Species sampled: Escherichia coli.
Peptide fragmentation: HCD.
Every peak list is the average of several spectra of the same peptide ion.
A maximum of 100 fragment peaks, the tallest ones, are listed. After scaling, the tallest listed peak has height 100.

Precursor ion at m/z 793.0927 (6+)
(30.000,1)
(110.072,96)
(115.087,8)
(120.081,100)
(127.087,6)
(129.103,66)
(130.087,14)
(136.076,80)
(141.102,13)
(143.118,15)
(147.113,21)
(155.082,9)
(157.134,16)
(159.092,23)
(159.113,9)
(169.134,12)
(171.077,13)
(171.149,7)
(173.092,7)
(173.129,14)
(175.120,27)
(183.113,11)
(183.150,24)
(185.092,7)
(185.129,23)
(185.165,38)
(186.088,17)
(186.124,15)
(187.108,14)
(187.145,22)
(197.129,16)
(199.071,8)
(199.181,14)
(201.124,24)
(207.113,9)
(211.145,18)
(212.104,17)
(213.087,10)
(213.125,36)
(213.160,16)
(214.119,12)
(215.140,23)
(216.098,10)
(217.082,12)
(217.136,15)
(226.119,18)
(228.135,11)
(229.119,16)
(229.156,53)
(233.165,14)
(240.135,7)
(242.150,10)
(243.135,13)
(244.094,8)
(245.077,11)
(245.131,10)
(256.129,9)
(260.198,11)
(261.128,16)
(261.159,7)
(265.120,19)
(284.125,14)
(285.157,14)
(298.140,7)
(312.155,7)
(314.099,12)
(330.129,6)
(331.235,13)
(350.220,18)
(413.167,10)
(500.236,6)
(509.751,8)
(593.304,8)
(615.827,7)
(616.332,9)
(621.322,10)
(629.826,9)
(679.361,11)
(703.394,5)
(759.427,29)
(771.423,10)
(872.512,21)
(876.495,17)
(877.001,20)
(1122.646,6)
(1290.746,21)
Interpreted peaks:
m/z 147.11: y1 +K
m/z 260.20: y2 +L
m/z 331.24: y3 +A
m/z 759.43: y7
m/z 872.51: y8 +I
m/z 1122.65: y10 +HL
m/z 1290.75: y12 +PA
m/z 771.42: y14 2+ +HN
m/z 876.50: y16 2+ +PL
m/z 213.16: b2 +IV
m/z 350.22: b3 +H
m/z 593.30: b6 +GGE
m/z 629.83: b12 2+
m/z 679.36: b13 2+ +V
m/z 129.10: y1-H2O
m/z 130.09: y1-NH3
m/z 703.39: b7-H2O
m/z 185.17: a2
m/z 244.09: int GGE
m/z 330.13: int EEA
m/z 110.07: immonium H
m/z 120.08: immonium F
m/z 136.08: immonium Y
m/z 877.00: y16 2+ isotope
Likeliest peptide: IVHGGEKYTSSVVIDESVIQGIKDAASFAPLHNPAHLIGIEEALK
Match probability: 0.90
Chemical formula: C214H342N56O66
Matched intensity: 43%
Bonds covered: 14 of 44
From protein: Acetate kinase (ackA, P0A6A3)
Protein positions: 92-136
Order not fixed by the main ion series: I1-V2, G4-E6, K7-V12, I14-A29, P30-L31, H32-N33, P34-A35, H36-L37, G39-E42